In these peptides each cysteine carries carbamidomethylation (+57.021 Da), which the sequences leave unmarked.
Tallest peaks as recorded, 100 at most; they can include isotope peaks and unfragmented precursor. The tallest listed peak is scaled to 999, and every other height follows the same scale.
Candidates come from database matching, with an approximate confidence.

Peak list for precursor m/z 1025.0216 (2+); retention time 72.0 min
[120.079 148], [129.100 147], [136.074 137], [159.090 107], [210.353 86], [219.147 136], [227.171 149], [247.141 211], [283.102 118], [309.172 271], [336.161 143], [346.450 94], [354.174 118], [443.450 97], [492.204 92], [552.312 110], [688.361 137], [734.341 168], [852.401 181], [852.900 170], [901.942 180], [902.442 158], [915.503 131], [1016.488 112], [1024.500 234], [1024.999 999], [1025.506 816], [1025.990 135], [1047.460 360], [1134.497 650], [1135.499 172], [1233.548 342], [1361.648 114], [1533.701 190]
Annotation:
734.341: y6
1047.460: y9
1134.497: y10
1233.548: y11
1361.648: y12
1533.701: y14
852.401: y16++
901.942: y17++
247.141: b2
688.361: b7
915.503: b9
219.147: a2
1016.488: parent-NH3++
120.079: immonium F
852.900: y16++ M+1
902.442: y17++ M+1
1135.499: y10 M+1
Candidate sequences:
1) FVVGLGDKVSPTDIEEGMR: very likely
Monoisotopic mass: 2048.0248 Da; Precursor mass error: +1.9 ppm; Share of listed intensity explained: 48%; Backbone bonds with an ion: 8 of 18; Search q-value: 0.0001; Protein's organism: Arabidopsis thaliana; Stretches of unproven order: F1-V2, G4-L5, G6-D7, P11-D13, I14-R19

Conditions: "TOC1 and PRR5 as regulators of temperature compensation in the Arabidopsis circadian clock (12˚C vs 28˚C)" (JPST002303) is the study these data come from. The sample was taken from Arabidopsis thaliana. The peptides result from digestion with trypsin. MS/MS on Orbitrap Exploris 480, fragmentation by HCD.